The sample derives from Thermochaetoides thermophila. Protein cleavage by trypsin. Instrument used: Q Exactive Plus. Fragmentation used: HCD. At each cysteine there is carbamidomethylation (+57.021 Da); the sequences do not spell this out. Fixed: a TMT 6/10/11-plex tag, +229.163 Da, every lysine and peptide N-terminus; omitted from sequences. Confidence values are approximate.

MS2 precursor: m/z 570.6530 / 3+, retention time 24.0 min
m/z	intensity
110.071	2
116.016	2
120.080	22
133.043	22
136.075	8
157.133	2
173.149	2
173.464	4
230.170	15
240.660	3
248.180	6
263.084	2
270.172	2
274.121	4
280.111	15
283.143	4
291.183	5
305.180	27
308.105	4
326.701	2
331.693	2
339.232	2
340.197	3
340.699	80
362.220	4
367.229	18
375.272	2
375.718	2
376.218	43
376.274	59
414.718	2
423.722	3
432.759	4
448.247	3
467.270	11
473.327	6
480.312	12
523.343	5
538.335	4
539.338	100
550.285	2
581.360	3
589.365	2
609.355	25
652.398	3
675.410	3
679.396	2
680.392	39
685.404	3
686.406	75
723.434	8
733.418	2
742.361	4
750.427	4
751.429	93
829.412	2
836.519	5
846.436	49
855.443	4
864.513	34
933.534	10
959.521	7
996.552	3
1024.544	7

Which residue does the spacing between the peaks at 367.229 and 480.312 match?
They sit 113.083 apart, and that matches leucine or isoleucine (L/I) (residue mass 113.084).

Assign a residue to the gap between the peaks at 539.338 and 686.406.
A gap of 147.068 fits phenylalanine (F), residue mass 147.068.

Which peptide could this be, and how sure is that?
HLEAALCFYK
How sure: 0.99
Lower-ranked matches: none in contention

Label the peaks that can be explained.
* 110.071 = Imm-H
* 120.080 = Imm-F
* 133.043 = Imm-C(cam)
* 136.075 = Imm-Y
* 230.170 = cleaved tag
* 240.660 = b2^2
* 270.172 = y2^2
* 274.121 = int LC
* 280.111 = int CF-CO
* 305.180 = b3^2
* 308.105 = int CF
* 331.693 = b4-H2O^2
* 339.232 = a1
* 340.699 = b4^2
* 367.229 = b1
* 376.218 = b5^2
* 376.274 = y1
* 423.722 = y4^2
* 432.759 = b6^2
* 480.312 = b2
* 539.338 = y2
* 581.360 = a3
* 609.355 = b3
* 652.398 = a4
* 680.392 = b4
* 686.406 = y3
* 723.434 = a5
* 733.418 = b5-H2O
* 751.429 = b5
* 829.412 = y4-NH3
* 836.519 = a6
* 846.436 = y4
* 864.513 = b6
* 959.521 = y5
* 996.552 = a7
* 1024.544 = b7

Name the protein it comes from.
Mitochondrial import receptor subunit TOM20 (CTHT_0034620, G0S6E4, Chaetomium thermophilum), residues 109 to 118.